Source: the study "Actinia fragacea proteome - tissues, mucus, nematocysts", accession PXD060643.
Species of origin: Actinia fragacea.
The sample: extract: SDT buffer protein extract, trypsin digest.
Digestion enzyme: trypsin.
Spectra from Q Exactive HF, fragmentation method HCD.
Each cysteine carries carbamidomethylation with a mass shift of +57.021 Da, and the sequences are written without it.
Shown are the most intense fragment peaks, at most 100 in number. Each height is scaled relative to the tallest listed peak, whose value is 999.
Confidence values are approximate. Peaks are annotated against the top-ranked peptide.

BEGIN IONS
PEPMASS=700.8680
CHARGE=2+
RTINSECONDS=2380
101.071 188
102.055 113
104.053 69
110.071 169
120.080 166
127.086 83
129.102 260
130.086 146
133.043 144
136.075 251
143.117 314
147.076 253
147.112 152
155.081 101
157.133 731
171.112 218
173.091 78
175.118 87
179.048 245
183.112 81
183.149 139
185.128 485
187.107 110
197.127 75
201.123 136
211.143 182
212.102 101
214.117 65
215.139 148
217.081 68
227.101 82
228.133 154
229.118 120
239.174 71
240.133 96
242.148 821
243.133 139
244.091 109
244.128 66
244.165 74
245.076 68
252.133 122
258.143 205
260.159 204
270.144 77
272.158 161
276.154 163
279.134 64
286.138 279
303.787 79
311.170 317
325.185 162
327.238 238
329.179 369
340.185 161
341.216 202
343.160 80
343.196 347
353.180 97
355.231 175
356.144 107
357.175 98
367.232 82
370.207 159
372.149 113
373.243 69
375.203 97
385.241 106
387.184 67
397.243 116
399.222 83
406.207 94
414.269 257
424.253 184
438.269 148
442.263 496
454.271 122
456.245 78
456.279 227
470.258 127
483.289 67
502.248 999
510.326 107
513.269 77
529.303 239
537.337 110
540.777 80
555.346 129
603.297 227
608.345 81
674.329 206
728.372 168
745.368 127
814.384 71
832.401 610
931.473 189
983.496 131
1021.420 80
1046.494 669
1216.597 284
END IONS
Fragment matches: 147.11 -> y1; 276.15 -> y2; 502.25 -> y4; 603.30 -> y5; 674.33 -> y6; 745.37 -> y7; 832.40 -> y8; 931.47 -> y9; 1046.49 -> y10; 1216.60 -> y12; 185.13 -> b2; 242.15 -> b3; 355.23 -> b4; 470.26 -> b5; 129.10 -> y1-H2O; 130.09 -> y1-NH3; 258.14 -> y2-H2O; 387.18 -> y3-H2O; 814.38 -> y8-H2O; 157.13 -> a2; 327.24 -> a4; 442.26 -> a5; 244.13 -> internal-AAT; 252.13 -> internal-ATP-H2O; 270.14 -> internal-ATP; 286.14 -> internal-GID; 329.18 -> internal-VSAA; 356.14 -> internal-PEE; 399.22 -> internal-IGID; 102.06 -> imm E
Peptide matches:
* AIGIDVSAATPEEK, 0.99
Modified residues: none
Calculated mass: 1399.7195 Da
Mass error: +1.4 ppm
Share of listed intensity explained: 48%
Bond coverage: 11 of 13
Protein: PH domain-containing protein DDB_G0267786-like (LOC116298227, A0A6P8IC33)
Protein positions: 566-579
Neutral mass: 1399.721 Da
Order not shown by the fragments: A1-I2, P11-E12